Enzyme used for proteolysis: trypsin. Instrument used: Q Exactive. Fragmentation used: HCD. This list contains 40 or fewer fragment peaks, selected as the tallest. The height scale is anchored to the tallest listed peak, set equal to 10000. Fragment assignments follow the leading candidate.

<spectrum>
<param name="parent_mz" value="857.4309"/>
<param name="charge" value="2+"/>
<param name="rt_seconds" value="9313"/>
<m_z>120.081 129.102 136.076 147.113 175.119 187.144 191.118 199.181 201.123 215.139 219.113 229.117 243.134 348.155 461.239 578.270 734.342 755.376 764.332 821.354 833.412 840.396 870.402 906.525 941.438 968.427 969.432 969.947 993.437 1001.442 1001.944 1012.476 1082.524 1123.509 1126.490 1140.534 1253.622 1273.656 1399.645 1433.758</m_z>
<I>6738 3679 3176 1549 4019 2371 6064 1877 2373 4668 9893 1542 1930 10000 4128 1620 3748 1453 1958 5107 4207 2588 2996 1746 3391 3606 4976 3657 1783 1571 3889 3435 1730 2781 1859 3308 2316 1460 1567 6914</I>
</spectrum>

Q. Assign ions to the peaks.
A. y1 +K 147.11 | y6 755.38 | y7 +D 870.40 | y8 +A 941.44 | y9 +A 1012.48 | y10 +Q 1140.53 | y11 +I 1253.62 | b2 +FA 219.11 | b3 +E 348.16 | b4 +L 461.24 | y1-18 129.10 | y10-17 1123.51 | a2 191.12 | internal-EL-28 215.14 | internal-EL 243.13 | imm. F 120.08 | imm. Y 136.08

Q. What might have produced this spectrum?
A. FAELIQAADNVMTYK (prob. 0.99)

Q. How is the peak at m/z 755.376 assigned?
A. mz=755.376; ion=y6; description=the last 6 residues (NVMTYK), charge 1+

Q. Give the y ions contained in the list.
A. y1, y6, y7, y8, y9, y10 and y11.

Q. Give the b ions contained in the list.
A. b2, b3 and b4.

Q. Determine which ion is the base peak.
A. Ion: b3. m/z: 348.155. Corresponds to the first 3 residues (FAE), charge 1+.